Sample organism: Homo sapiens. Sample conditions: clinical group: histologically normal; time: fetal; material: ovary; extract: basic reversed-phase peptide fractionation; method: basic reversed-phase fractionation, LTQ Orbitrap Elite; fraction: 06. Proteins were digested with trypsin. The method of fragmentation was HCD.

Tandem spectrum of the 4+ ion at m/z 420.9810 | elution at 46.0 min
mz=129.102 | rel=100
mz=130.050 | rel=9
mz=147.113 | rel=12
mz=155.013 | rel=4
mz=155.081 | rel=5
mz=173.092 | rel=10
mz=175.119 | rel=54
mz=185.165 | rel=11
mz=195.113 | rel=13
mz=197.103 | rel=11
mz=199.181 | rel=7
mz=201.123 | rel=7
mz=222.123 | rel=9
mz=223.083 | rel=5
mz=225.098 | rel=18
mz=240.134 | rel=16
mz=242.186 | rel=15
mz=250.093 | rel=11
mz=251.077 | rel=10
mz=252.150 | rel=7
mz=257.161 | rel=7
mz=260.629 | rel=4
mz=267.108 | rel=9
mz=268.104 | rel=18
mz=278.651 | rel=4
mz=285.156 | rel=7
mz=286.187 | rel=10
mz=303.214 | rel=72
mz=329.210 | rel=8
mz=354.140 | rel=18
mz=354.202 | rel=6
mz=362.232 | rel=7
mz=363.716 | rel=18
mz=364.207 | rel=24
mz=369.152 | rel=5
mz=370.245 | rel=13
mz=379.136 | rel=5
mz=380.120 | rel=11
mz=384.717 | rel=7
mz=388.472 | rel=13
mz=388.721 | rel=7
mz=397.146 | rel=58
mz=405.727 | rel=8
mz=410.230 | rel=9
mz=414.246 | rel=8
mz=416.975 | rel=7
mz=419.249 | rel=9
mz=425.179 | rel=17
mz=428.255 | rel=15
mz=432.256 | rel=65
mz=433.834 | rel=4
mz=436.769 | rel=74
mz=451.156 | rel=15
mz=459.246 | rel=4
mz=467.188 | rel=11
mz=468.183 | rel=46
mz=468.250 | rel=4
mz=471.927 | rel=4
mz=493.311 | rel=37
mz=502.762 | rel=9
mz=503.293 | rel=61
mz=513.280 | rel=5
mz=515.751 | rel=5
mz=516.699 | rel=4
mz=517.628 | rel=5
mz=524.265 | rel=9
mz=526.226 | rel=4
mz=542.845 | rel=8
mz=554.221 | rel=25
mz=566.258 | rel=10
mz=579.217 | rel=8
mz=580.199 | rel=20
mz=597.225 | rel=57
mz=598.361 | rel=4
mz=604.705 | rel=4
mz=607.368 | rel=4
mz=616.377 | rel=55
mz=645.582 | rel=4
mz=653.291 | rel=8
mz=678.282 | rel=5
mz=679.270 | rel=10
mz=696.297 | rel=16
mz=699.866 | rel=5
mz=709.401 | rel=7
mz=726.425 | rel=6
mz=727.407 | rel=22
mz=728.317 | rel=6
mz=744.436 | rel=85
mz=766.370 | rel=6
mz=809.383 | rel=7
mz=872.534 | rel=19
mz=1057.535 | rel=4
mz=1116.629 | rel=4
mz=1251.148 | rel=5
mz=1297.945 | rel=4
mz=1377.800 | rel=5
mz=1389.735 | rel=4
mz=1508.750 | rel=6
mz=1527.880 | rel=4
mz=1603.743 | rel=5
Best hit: [+43.0058]-SHEAEVLKQLAEKR (confidence 0.99)
Elemental formula: C71H121N23O24; Bond coverage: 13 of 13; Protein: Stathmin (STMN1, P16949); Position in protein: 63-76; Protein's organism: Homo sapiens
Interpreted peaks: 175.119 is y1 | 242.186 is internal-LK | 250.093 is b2-18 | 252.150 is y4^2+ | 257.161 is internal-KQ | 267.108 is internal-HE | 268.104 is b2 | 286.187 is y2-17 | 303.214 is y2 | 329.210 is y8^3+ | 362.232 is y9^3+ | 363.716 is y6-18^2+ | 364.207 is y6-17^2+ | 369.152 is a3 | 370.245 is internal-LKQ | 379.136 is b3-18 | 388.472 is y13^4+ | 388.721 is y13^4+ isotope | 397.146 is b3 | 414.246 is y3-18 | 428.255 is y7-17^2+ | 432.256 is y3 | 436.769 is y7^2+ | 467.188 is internal-HEAE | 468.183 is b4 | 493.311 is y8^2+ | 503.293 is y4 | 517.628 is y13^3+ | 524.265 is b9-18^2+ | 542.845 is y9^2+ | 579.217 is b5-18 | 597.225 is b5 | 598.361 is y5-18 | 607.368 is y10^2+ | 616.377 is y5 | 678.282 is b6-18 | 696.297 is b6 | 726.425 is y6-18 | 727.407 is y6-17 | 744.436 is y6 | 809.383 is b7 | 872.534 is y7